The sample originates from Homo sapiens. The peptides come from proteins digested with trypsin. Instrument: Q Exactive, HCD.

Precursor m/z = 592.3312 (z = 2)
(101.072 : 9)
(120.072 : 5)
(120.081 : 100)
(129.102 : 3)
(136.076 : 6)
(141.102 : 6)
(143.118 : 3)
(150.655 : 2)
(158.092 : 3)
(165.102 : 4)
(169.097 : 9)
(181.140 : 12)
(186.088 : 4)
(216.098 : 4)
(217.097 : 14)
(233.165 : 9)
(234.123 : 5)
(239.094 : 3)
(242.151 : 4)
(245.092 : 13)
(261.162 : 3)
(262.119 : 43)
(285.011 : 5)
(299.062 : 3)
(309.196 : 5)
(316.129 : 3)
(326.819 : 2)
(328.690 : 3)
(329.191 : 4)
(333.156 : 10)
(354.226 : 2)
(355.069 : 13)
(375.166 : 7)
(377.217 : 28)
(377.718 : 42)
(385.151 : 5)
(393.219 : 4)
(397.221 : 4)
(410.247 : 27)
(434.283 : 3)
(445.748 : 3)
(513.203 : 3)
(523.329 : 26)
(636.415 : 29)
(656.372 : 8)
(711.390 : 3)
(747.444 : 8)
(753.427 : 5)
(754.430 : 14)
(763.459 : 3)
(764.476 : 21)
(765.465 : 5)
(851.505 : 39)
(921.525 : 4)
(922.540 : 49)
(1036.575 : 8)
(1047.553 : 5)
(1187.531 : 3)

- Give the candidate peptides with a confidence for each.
  FNASQLITQR[+6.0201]
Chance of being right: 99%

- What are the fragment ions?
  120.081 -> immonium F, 922.540 -> y8, 262.119 -> b2, 851.505 -> y7, 636.415 -> y5, 410.247 -> y3, 523.329 -> y4, 764.476 -> y6, 245.092 -> b2-NH3, 181.140 -> y1, 333.156 -> b3, 101.072 -> immonium Q, 747.444 -> y6-NH3, 1036.575 -> y9, 234.123 -> a2, 309.196 -> y2, 393.219 -> y3-NH3, 186.088 -> internal-NA, 242.151 -> internal-QL, 216.098 -> internal-SQ, 316.129 -> b3-NH3, 158.092 -> internal-NA-CO

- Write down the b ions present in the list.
  b2 and b3.

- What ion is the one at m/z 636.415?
  The peak at m/z 636.415 is the ion y5, which here means the last 5 residues (LITQR), charge 1+.

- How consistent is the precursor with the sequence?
  The theoretical m/z is 592.3299, which gives an error of +2.2 ppm.

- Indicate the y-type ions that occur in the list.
  y1, y2, y3, y4, y5, y6, y7, y8 and y9.